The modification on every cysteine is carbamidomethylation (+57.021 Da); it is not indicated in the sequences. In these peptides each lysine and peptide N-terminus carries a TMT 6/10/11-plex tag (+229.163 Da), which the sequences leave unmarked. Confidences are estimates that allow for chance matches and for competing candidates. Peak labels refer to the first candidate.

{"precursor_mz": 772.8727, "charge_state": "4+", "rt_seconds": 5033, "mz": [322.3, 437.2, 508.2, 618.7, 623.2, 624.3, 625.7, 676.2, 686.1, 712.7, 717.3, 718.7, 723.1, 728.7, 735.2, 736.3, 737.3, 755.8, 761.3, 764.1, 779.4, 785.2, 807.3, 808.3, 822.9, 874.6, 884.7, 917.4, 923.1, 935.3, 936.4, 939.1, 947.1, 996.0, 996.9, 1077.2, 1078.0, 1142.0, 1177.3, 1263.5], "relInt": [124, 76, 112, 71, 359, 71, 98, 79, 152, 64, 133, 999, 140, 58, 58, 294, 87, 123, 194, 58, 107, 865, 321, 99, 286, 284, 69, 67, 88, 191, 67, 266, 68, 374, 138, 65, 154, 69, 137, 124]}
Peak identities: 322.3 = y2 | 437.2 = y3 | 508.2 = y4 | 623.2 = y5 | 624.3 = y5 isotope | 676.2 = b8^2+ | 717.3 = b9-H3PO4^2+ | 736.3 = y6 | 737.3 = y6 isotope | 761.3 = b10-H3PO4^2+ | 779.4 = y13^2+ | 807.3 = y7 | 808.3 = y7 isotope | 874.6 = b11^2+ | 917.4 = y8-H2O | 935.3 = y8 | 936.4 = y8 isotope | 939.1 = b12^2+ | 947.1 = b13-H3PO4^2+ | 996.0 = b13^2+ | 1078.0 = b14^2+ | 1142.0 = b15^2+ | 1177.3 = b16^2+
Top hit: KPALGFYDT(ph)SEENYQALDADFR
Reliability: 70%
Also possible: KPALGFYDTS(ph)EENYQALDADFR (confidence 25%)
Protein match: Cell division cycle 5-like protein (CDC5L, Q99459)

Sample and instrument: Organism: Homo sapiens. Sample details: strain: HEK293T; material: cells; extract: phosphopeptide enrichment (Fe-NTA); fraction: 6. The protease here was trypsin. The measurements used Orbitrap Fusion Lumos as the mass spectrometer and CID for fragmentation. Fragment tolerance: 0.5 m/z.